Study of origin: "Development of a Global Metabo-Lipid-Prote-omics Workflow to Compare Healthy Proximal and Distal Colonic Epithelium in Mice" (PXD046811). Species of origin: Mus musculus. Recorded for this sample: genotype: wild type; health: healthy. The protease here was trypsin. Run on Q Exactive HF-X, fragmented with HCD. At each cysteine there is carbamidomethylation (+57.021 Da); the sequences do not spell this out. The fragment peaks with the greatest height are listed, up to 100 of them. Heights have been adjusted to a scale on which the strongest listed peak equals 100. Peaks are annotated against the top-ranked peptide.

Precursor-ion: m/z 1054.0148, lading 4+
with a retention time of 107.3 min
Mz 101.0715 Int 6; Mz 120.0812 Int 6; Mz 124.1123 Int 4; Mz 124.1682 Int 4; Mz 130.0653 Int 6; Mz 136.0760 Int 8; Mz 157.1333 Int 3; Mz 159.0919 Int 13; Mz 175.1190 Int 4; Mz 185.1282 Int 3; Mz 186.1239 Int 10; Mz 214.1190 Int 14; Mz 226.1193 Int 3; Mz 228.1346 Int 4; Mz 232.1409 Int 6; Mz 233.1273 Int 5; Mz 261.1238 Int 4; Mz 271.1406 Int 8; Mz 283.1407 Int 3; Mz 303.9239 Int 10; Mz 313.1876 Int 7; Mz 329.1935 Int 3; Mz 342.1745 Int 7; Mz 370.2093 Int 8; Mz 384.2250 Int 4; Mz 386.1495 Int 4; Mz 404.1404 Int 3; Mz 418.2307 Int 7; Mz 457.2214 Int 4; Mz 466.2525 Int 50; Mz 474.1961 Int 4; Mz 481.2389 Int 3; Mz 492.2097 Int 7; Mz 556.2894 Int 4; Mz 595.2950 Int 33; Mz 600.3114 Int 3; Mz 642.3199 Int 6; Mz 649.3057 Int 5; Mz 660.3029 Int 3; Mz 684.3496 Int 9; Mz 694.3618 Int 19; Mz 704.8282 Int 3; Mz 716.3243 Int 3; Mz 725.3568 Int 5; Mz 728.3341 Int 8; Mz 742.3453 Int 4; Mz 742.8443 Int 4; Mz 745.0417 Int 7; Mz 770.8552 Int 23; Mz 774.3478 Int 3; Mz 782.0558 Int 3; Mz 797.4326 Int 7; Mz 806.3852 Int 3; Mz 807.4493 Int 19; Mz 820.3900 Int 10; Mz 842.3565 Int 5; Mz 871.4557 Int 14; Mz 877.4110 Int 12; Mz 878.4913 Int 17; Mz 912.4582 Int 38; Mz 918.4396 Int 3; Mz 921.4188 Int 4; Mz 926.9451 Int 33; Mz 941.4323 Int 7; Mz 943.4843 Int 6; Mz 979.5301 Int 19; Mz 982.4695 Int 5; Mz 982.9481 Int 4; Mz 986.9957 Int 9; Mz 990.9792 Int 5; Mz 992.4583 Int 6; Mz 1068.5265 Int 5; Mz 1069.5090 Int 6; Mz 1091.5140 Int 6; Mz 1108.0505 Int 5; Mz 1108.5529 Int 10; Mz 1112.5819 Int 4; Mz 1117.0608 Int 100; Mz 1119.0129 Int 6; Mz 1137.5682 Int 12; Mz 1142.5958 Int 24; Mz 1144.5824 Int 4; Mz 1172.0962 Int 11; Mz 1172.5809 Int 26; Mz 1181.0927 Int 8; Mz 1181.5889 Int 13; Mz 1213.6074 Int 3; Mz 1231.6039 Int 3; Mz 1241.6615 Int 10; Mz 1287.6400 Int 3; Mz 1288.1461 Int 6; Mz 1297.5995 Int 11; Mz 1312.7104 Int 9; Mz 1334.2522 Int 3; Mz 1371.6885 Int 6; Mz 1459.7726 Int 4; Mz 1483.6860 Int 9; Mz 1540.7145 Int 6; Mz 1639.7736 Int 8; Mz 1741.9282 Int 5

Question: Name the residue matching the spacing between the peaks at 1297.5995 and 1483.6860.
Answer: The step is 186.0865; tryptophan (W) has residue mass 186.0793 and matches it.

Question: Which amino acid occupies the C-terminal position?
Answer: R = arginine.

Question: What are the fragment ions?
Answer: 1117.06 (y21 2+); 466.25 (y4); 912.46 (b8); 926.95 (b16 2+); 595.30 (y5); 1172.58 (y22-NH3 2+); 1142.60 (y10); 770.86 (b13 2+); 694.36 (y6); 807.45 (y7); 979.53 (y9); 878.49 (y8); 214.12 (VN internal); 871.46 (y16 2+); 1181.59 (y22 2+ isotope); 159.09 (imm. W); 1137.57 (b10); 877.41 (b15 2+); 1297.60 (b11); 1108.55 (y21-NH3 2+); 820.39 (b14 2+); 186.12 (VN-CO internal); 1241.66 (y11); 1483.69 (b12); 987.00 (y19 2+); 684.35 (b6); 1312.71 (y12); 370.21 (GVNV internal); 271.14 (GVN internal); 136.08 (imm. Y); 1181.09 (y22 2+); 1639.77 (b14); 492.21 (PYSGS internal); 313.19 (b3); 797.43 (b7); 745.04 (y21 3+); 101.07 (imm. Q); 943.48 (y18 2+); 1288.15 (y24 2+ isotope); 232.14 (y2); 120.08 (imm. F); 1540.71 (b13); 1108.05 (y21-H2O 2+); 982.47 (b17-NH3 2+); 1068.53 (y20 2+); 990.98 (b17 2+); 233.13 (PY-CO internal); 649.31 (b11 2+); 457.22 (WGVN internal); 1459.77 (y13); 384.23 (b4); 261.12 (PY internal); 742.84 (b12 2+ isotope); 742.35 (b12 2+); 228.13 (VQ internal); 175.12 (y1); 386.15 (PQC internal); 157.13 (a2); 226.12 (PQ internal); 600.31 (PANFAV internal); 918.44 (b16-NH3 2+); 185.13 (b2); 1287.64 (y24 2+); 283.14 (PAN internal); 404.14 (CWG internal)

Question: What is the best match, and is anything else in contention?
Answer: ALQAYHLDPQCWGVNVQPYSGSPANFAVYTALVEPHGR (99%)

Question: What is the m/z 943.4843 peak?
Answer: The m/z 943.4843 peak is y18 2+, meaning the last 18 residues (GSPANFAVYTALVEPHGR), charge 2+.

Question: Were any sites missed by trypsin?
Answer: Count: 0.

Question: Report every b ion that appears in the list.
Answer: b2, b3, b4, b6, b7, b8, b10, b11, b12, b13, b14, b15, b16 and b17.